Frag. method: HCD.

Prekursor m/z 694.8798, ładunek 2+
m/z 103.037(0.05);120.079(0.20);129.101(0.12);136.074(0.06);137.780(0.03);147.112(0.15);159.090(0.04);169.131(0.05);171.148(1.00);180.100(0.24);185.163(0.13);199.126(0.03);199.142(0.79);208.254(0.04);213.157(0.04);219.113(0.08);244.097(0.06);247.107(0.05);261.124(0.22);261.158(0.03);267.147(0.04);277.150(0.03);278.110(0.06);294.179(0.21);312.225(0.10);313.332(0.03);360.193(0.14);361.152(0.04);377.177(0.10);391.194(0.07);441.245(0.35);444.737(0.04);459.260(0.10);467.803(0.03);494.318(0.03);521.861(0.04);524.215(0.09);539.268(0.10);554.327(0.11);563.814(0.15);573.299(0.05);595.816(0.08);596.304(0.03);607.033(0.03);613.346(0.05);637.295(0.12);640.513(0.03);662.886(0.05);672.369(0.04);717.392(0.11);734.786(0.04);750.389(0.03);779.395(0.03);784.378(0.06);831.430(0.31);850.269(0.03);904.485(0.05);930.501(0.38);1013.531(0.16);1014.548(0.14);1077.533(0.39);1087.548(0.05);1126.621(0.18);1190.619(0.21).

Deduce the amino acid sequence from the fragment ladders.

The precursor, m/z 694.8798 with charge state 2+, has neutral mass 1387.745 Da.

Reading the y ions from the C-terminus, with water plus a proton (19.018) as the start:
y1 147.112: +128.094 = K
y2 294.179: +147.067 = F
y3 441.245: +147.066 = F
y4 554.327: +113.082 = L/I
y5 717.392: +163.065 = Y
y6 831.430: +114.038 = N
y7 930.501: +99.071 = V
y8 1077.533: +147.032 = M(+15.99)
y9 1190.619: +113.086 = L/I
How far from the last y ion to MH+? 198.13 = tentatively V + V

The b ions, taken from the N-terminus, build up from a proton (1.007):
b2 199.142: +198.135 = tentatively V + V
b3 312.225: +113.083 = L/I
b4 459.260: +147.035 = M(+15.99)
b6 672.369: +213.109 = maybe G + R, or N + V; order not shown

So far the sequence reads (198.135 Da)LM(ox)VNYLFFK, with masses in place of the unread parts. Read L as L or I.

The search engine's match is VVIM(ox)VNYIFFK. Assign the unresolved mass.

VV weighs 198.137, for the gap of 198.135.
The whole peptide comes to 1387.757 Da, against 1387.745 measured.

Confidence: firm, 99%
Fragment annotation:
imm(F): 120.079
y1-H2O: 129.101
imm(Y): 136.074
y1: 147.112
a2: 171.148
VI-CO internal: 185.163
b2: 199.142
VI internal: 213.157
M(ox)V-CO internal: 219.113
M(ox)V internal: 247.107
IM(ox) internal: 261.124
IF internal: 261.158
y2-NH3: 277.150
NY internal: 278.110
y2: 294.179
b3: 312.225
VIM(ox) internal: 360.193
M(ox)VN internal: 361.152
VNY internal: 377.177
NYI internal: 391.194
y3: 441.245
b4: 459.260
M(ox)VNY internal: 524.215
y8++: 539.268
y4: 554.327
y9-CH4SO++: 563.814
y9++: 595.816
b6: 672.369
y5: 717.392
y6: 831.430
y7: 930.501
y8-CH4SO: 1013.531
y8: 1077.533
y9-CH4SO: 1126.621
y9: 1190.619